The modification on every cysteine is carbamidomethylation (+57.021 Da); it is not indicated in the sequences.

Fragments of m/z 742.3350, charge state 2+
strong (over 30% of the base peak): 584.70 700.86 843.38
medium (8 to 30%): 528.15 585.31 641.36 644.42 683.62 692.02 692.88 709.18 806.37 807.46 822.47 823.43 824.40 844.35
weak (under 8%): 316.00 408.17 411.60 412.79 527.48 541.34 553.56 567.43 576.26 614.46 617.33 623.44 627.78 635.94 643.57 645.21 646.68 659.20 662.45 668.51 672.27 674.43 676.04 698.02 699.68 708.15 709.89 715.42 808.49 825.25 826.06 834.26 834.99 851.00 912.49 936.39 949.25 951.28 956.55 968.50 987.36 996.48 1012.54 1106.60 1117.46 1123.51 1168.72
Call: (+27.99)-TDAPDLPEENQAR (high, 85%)
PTMs: formylation on the N-terminus; Chemical formula: C60H94N18O26; Share of listed intensity explained: 39%; Source protein: Complement C5 (C5, P01031); Order taken from the database: T1-A3, P4-D5, P7-E8, N10-R13
Peak identities:
- 316.00: b3
- 528.15: b5
- 584.70: y10(2+)
- 617.33: y5
- 641.36: b6
- 843.38: y7
- 844.35: y7+i
- 956.55: y8
- 996.48: b9
- 1168.72: y10

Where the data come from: The analysed material came from Homo sapiens. Experimental condition: material: blood plasma, immunodepleted of 14 abundant proteins. The digesting enzyme was trypsin. MS2 spectra: CID, acquired on LTQ Orbitrap Elite. Fragment m/z values are accurate only to about 0.5.